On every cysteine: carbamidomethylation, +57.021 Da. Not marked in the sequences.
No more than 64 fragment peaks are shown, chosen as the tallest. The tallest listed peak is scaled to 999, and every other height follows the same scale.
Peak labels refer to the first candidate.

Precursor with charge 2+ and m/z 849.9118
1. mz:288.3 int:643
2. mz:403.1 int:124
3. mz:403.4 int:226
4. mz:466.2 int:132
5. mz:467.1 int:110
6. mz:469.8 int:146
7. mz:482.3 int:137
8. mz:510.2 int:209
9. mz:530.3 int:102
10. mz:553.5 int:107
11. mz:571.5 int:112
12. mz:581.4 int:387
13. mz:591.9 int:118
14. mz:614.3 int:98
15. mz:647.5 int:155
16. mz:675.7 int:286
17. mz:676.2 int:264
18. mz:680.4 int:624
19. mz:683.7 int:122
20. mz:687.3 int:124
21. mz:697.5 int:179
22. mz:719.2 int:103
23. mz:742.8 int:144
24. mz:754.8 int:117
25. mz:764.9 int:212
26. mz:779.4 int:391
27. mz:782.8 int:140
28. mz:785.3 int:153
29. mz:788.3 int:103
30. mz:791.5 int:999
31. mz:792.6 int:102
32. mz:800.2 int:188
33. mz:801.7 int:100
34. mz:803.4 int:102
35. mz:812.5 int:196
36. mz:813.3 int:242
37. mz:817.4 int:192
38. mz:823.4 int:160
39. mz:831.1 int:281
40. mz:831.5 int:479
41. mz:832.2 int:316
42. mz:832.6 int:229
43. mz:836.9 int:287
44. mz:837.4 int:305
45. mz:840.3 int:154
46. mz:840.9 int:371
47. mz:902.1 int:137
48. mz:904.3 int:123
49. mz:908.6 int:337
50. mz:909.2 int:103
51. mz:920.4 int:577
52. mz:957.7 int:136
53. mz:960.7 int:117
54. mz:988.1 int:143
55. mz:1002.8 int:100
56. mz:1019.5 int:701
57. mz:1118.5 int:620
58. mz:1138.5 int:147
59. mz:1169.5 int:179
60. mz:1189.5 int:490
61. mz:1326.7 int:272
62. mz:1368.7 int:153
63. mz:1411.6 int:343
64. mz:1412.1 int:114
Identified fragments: 288.3 y2+, 403.4 y3+, 647.5 y5+, 791.5 y7+, 920.4 y8+, 1019.5 y9+, 1118.5 y10+, 1189.5 y11+, 1326.7 y12+, 510.2 b5+, 581.4 b6+, 680.4 b7+, 779.4 b8+, 908.6 b9+, 1411.6 b14+, 482.3 a5+, 553.5 a6+, 840.9 precursor-H2O++, 792.6 y7+ M+1
Match: SALTHAVVEGSEDDIR
Certainty: 0.99
Explained intensity: 50%
Cleavages seen: 9 of 15
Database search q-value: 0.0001
Protein match: Tim44-like domain-containing protein (AB1Y20_004912, A0AB34IYE8)
Taxon: Prymnesium parvum
Precursor neutral mass: 1697.809 Da

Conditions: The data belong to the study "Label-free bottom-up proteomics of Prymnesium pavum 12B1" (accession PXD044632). The biological source of the sample is Prymnesium parvum. Protein cleavage by trypsin. Fragmentation was carried out by CID, with Orbitrap Fusion as the instrument. MS2 resolution: low (0.5 m/z tolerance).